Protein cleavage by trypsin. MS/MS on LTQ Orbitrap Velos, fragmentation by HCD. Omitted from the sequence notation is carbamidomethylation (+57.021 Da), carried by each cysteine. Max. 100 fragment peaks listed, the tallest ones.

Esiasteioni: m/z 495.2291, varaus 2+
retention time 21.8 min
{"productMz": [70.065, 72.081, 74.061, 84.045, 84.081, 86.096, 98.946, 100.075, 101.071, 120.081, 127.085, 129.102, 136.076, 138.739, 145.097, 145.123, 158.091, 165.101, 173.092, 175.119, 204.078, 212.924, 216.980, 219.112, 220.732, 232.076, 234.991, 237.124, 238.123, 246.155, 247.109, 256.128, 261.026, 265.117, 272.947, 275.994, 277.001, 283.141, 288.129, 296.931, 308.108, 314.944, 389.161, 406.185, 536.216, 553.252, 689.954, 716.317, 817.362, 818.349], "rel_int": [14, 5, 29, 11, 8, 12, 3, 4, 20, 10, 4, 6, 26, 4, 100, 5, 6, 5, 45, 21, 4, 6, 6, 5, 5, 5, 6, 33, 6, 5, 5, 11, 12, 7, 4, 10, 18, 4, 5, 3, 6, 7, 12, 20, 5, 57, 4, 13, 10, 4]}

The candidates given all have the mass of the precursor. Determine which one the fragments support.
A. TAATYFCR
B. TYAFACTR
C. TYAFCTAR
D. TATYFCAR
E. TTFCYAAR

It's D: TATYFCAR. Number of matched b and y ions: 3 for A, 2 for B, 3 for C, 7 for D and 2 for E.

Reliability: 0.99
Assigned peaks:
175.119 → y1
246.155 → y2
406.185 → y3
553.252 → y4
716.317 → y5
817.362 → y6
173.092 → b2
158.091 → y1-NH3
389.161 → y3-NH3
256.128 → b3-H2O
74.061 → a1
145.097 → a2
204.078 → internal CA-CO
232.076 → internal CA
237.124 → internal TY-CO
247.109 → internal TY-H2O
265.117 → internal TY
308.108 → internal FC
120.081 → imm. F
136.076 → imm. Y